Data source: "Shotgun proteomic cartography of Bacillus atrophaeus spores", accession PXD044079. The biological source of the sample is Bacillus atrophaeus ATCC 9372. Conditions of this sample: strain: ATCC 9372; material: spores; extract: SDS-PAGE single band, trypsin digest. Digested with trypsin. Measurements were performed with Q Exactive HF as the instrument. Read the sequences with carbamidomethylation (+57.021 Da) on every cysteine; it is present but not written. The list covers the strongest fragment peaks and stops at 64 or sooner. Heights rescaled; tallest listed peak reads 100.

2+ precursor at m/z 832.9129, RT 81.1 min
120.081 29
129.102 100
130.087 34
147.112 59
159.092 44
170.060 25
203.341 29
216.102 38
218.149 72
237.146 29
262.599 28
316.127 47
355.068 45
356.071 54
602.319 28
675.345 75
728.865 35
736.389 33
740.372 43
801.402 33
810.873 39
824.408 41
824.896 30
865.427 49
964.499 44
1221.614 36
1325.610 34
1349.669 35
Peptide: WEGAEKVELFEEAK
Probability: 99%
Precursor mass error: +1.1 ppm
Share of listed intensity explained: 58%
Backbone bonds with an ion: 7 of 13
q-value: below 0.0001
Protein: Fatty acid beta-hydroxylating cytochrome P450 (BATR1942_19655, A0ABN3ZH56)
Protein positions: 128-141
Species: Bacillus atrophaeus
Precursor neutral mass: 1663.811 Da
Annotation: y1 = 147.112, y2 = 218.149, y6 = 736.389, y7 = 865.427, y8 = 964.499, y10 = 1221.614, y12 = 1349.669, y12^2 = 675.345, b2 = 316.127, y1-H2O = 129.102, y1-NH3 = 130.087, y10-H2O^2 = 602.319, immonium F = 120.081, immonium W = 159.092